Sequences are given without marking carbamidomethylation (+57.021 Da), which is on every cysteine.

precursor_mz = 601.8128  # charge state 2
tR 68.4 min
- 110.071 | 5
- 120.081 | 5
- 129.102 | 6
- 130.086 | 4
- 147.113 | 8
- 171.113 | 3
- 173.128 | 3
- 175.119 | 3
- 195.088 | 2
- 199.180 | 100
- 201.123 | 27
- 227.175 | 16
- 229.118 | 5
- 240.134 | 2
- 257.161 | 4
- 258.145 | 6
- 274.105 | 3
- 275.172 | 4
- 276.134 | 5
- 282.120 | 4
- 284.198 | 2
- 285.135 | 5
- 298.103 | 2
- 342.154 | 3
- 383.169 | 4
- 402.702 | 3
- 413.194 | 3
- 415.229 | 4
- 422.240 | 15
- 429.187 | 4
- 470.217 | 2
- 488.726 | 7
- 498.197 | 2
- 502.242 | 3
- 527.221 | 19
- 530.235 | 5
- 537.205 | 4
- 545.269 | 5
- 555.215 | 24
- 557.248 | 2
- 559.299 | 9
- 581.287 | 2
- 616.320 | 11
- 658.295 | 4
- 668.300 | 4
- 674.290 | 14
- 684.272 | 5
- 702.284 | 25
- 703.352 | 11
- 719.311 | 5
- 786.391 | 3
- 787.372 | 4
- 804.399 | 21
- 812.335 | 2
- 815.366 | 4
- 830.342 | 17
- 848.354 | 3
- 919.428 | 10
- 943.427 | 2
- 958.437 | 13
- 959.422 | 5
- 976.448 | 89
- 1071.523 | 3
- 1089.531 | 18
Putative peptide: IIGDTSGHFQK
Est. probability: 99%
Elemental formula: C53H83N15O17
Theoretical neutral mass: 1201.6091 Da
Precursor mass error: +1.6 ppm
Intensity explained: 69%
Protein's organism: Homo sapiens
Precursor neutral mass: 1201.611 Da
Fragment annotation: 110.071 immonium H, 120.081 immonium F, 129.102 y1-H2O+, 130.086 y1-NH3+, 147.113 y1+, 171.113 int(IG), 195.088 int(GH), 199.180 a2+, 227.175 b2+, 257.161 y2-H2O+, 258.145 y2-NH3+, 274.105 int(GDT), 275.172 y2+, 276.134 int(FQ), 282.120 int(SGH), 284.198 b3+, 285.135 int(HF), 342.154 int(GHF), 383.169 int(TSGH), 402.702 y7++, 413.194 int(HFQ), 422.240 y3+, 429.187 int(SGHF), 470.217 int(GHFQ), 488.726 y9++, 545.269 y10++, 559.299 y4+, 616.320 y5+, 703.352 y6+, 786.391 y7-H2O+, 787.372 y7-NH3+, 804.399 y7+, 919.428 y8+, 958.437 y9-H2O+, 959.422 y9-NH3+, 976.448 y9+, 1071.523 y10-H2O+, 1089.531 y10+

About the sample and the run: The material is from Homo sapiens. Conditions of this sample: clinical group: histologically normal; time: adult; material: CD8+ T cells; extract: basic reversed-phase peptide fractionation; method: basic reversed-phase fractionation, LTQ Orbitrap Elite; fraction: 03. Fragmentation: HCD.